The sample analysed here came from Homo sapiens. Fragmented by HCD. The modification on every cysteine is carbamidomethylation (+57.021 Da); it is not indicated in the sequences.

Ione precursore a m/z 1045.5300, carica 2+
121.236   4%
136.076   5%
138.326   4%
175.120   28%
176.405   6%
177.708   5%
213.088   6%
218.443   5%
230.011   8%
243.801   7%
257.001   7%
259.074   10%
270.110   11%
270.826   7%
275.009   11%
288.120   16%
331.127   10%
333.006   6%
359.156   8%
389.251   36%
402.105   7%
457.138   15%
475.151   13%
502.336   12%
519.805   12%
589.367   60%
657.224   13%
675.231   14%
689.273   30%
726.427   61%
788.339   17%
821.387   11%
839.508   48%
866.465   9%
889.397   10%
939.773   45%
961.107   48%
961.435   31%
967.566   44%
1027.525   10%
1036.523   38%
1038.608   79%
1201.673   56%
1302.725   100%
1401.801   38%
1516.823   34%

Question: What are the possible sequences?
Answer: ASEASQDVTYAQLHSLTLR (0.99)

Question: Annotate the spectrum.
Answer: y11 = 1302.73 | y9 = 1038.61 | y6 = 726.43 | y5 = 589.37 | y10 = 1201.67 | y7 = 839.51 | y8 = 967.57 | y12 = 1401.80 | precursor-H2O^2+ = 1036.52 | y3 = 389.25 | y13 = 1516.82 | b7 = 689.27 | y1 = 175.12 | b8 = 788.34 | b3 = 288.12 | y4 = 502.34 | y9^2+ = 519.81 | b3-H2O = 270.11 | b9 = 889.40 | int(SQD) = 331.13 | y15^2+ = 866.47 | b4 = 359.16 | imm. Y = 136.08

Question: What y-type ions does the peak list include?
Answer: y1, y3, y4, y5, y6, y7, y8, y9, y10, y11, y12, y13 and y15.

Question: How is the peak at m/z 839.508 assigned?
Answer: m/z 839.508 corresponds to y7, i.e. the last 7 residues (LHSLTLR), charge 1+.